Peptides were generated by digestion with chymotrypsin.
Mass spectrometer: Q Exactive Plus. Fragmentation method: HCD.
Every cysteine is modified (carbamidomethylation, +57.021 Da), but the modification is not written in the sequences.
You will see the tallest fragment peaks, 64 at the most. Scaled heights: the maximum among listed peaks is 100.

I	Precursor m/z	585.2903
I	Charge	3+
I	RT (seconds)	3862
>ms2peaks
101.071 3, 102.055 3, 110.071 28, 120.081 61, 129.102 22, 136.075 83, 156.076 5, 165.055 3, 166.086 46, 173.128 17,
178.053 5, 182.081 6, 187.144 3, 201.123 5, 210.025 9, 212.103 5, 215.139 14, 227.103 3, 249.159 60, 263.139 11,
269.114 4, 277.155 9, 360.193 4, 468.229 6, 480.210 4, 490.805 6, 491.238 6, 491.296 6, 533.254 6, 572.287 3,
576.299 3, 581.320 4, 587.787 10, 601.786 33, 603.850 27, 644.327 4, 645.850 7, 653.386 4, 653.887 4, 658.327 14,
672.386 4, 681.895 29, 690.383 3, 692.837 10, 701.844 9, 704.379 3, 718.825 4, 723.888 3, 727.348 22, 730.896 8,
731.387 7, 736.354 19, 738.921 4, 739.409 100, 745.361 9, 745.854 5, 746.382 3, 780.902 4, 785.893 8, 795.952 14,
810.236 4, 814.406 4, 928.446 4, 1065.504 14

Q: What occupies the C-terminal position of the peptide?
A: Phenylalanine (F).

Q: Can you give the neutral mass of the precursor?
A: 1752.849 Da, where the mass equals 3 times (m/z − 1.00728).

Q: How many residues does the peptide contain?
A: The peptide is 15 residues long.

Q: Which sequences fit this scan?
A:
#1 NDRSVLENHHISSVF: 99%

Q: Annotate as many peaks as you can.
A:
- 166.086: y1 +F
- 814.406: b7
- 928.446: b8 +N
- 1065.504: b9 +H
- 533.254: b9^2+
- 601.786: b10^2+ +H
- 658.327: b11^2+ +I
- 701.844: b12^2+ +S
- 745.361: b13^2+ +S
- 692.837: b12-H2O^2+
- 736.354: b13-H2O^2+
- 785.893: b14-H2O^2+
- 102.055: Imm-E
- 110.071: Imm-H
- 120.081: Imm-F

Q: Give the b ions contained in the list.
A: b7, b8, b9, b10, b11, b12 and b13.

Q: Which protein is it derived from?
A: Dual specificity calcium/calmodulin-dependent 3',5'-cyclic nucleotide phosphodiesterase 1B (PDE1B, Q01064), residues 287 to 301.

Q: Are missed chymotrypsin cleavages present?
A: missed=1; after L6.